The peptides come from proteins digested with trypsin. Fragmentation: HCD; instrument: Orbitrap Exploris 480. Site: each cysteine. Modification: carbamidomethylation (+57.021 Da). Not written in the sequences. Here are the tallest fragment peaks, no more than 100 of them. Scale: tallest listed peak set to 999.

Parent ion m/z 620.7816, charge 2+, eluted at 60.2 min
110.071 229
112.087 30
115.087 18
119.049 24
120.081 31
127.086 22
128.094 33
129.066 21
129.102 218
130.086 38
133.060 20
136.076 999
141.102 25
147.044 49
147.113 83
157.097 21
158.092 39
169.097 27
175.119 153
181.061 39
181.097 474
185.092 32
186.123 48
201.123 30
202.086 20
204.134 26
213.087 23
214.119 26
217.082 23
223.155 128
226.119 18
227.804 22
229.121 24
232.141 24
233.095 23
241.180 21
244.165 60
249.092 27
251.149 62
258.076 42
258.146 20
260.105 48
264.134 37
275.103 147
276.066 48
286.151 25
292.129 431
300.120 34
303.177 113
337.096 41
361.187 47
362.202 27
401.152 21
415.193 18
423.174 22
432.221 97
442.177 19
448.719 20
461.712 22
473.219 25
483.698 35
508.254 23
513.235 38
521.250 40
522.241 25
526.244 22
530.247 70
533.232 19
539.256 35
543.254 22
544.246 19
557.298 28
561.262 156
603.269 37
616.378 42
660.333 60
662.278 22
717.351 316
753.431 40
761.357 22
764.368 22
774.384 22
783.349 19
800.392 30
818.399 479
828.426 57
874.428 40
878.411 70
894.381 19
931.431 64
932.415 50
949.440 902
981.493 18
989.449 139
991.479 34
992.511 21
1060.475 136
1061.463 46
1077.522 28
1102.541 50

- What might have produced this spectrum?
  {"YQMTGVEEGAR": "99%"}

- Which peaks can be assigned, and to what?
  175.12 → y1
303.18 → y3
432.22 → y4
561.26 → y5
660.33 → y6
717.35 → y7
818.40 → y8
949.44 → y9
539.26 → y10 2+
292.13 → b2
423.17 → b3
158.09 → y1-NH3
286.15 → y3-NH3
415.19 → y4-NH3
543.25 → y5-H2O
800.39 → y8-H2O
931.43 → y9-H2O
932.42 → y9-NH3
1060.48 → y10-NH3
530.25 → y10-H2O 2+
275.10 → b2-NH3
264.13 → a2
129.07 → internal-GA
129.10 → internal-GV-CO
157.10 → internal-GV
233.10 → internal-MT
258.15 → internal-TGV
260.11 → internal-QM
112.09 → imm. R-NH3
136.08 → imm. Y
Probably mixed in: HIDLVEGDEGR, 2+, precursor 620.30. Ions: y2 232.14, b2 251.15, y5 533.23, y6 662.28, y8 874.43, y9 989.45, y10 1102.54